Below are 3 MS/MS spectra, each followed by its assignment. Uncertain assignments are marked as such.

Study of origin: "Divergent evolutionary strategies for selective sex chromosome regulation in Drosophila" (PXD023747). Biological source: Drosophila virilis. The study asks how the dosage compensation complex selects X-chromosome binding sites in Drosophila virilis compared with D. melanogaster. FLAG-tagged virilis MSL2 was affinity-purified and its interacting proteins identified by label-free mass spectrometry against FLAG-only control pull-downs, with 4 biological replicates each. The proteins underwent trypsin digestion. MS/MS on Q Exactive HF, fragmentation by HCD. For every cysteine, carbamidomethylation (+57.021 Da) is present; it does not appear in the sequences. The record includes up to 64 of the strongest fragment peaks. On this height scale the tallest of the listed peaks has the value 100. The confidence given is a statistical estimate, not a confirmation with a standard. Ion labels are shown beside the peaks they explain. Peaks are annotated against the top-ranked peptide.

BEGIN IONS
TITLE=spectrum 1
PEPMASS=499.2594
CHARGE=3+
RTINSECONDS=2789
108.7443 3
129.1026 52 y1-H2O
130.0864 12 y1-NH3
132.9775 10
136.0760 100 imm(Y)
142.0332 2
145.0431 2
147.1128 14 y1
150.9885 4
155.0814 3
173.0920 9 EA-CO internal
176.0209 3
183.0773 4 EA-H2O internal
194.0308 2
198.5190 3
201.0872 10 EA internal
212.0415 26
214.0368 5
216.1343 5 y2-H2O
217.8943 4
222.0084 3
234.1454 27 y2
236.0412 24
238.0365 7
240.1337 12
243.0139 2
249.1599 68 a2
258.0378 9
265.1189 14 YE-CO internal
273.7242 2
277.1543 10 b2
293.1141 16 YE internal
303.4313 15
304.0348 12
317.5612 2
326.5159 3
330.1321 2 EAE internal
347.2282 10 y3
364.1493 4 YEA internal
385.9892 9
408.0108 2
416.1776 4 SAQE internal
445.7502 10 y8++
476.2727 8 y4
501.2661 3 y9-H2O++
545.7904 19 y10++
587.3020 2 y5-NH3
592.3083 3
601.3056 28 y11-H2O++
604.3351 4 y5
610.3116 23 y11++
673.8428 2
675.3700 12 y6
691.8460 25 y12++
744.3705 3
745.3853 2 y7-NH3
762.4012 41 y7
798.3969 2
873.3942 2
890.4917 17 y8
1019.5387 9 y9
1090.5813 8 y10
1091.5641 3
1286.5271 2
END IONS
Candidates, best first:
1. LYEAEKSAQELSK, probability 0.99
Chemical formula: C65H106N16O24
Bonds covered: 12 of 12
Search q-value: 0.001

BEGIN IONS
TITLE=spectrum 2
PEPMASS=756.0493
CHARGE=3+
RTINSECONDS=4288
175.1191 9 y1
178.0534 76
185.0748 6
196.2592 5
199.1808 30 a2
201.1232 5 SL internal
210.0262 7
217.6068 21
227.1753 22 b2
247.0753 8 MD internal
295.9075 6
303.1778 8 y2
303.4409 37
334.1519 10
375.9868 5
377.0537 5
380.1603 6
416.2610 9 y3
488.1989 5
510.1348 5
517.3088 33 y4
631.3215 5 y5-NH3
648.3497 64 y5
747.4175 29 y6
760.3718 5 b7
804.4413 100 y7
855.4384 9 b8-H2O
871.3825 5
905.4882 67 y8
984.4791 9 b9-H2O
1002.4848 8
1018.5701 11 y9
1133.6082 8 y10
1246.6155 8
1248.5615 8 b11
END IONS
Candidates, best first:
1. ILTETDSLEMDLTGVMTLQR, probability 0.99
Chemical formula: C95H164N24O35S2
Bonds covered: 12 of 19
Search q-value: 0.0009

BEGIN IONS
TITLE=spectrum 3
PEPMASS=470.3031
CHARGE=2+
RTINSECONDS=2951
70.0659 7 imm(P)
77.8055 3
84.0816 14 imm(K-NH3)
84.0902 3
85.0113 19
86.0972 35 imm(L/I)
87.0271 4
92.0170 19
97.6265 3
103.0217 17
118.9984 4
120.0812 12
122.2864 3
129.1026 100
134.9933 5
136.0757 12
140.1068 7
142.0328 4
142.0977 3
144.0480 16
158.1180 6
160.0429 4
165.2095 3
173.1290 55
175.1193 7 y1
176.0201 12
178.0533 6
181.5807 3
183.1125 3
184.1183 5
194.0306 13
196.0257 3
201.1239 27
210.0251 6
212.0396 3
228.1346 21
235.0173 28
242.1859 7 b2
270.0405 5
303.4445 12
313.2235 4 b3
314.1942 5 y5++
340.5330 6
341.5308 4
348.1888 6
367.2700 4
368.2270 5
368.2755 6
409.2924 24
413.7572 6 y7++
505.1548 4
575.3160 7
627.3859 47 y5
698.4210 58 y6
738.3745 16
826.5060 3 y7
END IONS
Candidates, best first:
1. IKAPLLER, probability 0.80
2. other, probability 0.20